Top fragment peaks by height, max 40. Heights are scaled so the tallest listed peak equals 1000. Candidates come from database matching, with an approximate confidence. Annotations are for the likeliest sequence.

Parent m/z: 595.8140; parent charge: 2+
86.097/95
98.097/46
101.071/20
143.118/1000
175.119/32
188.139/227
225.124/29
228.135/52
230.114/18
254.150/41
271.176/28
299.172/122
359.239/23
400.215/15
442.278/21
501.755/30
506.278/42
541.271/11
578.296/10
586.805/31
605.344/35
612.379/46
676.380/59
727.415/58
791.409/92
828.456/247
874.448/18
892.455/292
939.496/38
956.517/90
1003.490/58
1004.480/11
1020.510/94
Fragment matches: immonium L/I 86.097, immonium Q 101.071, a1 143.118, y1 175.119, int(QT) 230.114, a2 271.176, b2 299.172, y3 359.239, b3 400.215, y4-CH4SO 442.278, y9-H2O²⁺ 501.755, y4 506.278, prec-H2O²⁺ 586.805, y5 605.344, y6-CH4SO 612.379, y6 676.380, y7 791.409, y8-CH4SO 828.456, y8-H2O 874.448, y8 892.455, y9-CH4SO 956.517, y9-NH3 1003.490, y9 1020.510
Candidate sequences:
* [+57.0215]-IQTDAVM[+15.9949]ALR	0.45
* [+57.0215]-LQTDAVM[+15.9949]ALR	0.45
The I/L forms fit the peaks equally well.

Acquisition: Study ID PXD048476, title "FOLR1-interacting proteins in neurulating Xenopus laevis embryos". The sample derives from Xenopus laevis. Enzymatic digestion was performed using trypsin. The instrument used was Q Exactive.